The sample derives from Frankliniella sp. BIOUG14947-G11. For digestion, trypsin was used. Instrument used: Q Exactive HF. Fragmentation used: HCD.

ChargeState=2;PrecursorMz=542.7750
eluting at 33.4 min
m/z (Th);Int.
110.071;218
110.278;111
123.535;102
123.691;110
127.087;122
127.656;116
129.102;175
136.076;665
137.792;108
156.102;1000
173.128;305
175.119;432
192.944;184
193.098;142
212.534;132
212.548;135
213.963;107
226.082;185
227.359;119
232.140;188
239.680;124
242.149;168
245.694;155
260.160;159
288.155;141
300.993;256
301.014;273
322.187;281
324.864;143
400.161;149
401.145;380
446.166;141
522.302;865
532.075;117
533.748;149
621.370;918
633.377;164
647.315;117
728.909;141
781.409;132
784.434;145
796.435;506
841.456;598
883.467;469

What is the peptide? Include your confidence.
ENGYVK[+72.0211]FR
Chance of being right: 0.90

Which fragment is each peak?
ion	m/z
imm. Y	136.076
y1+	175.119
b2-H2O+	226.082
y2+	322.187
b4-H2O+	446.166
y3+	522.302
y4+	621.370
y5+	784.434
y6+	841.456

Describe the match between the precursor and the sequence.
Using the theoretical m/z of 542.7747, one obtains an error of +0.5 ppm.

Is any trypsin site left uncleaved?
Zero missed sites.

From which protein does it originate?
Probable alpha-ketoglutarate-dependent hypophosphite dioxygenase (LOC113206926, A0A6J1SE79, Frankliniella occidentalis), residues 15 to 22.

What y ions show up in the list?
y1, y2, y3, y4, y5 and y6.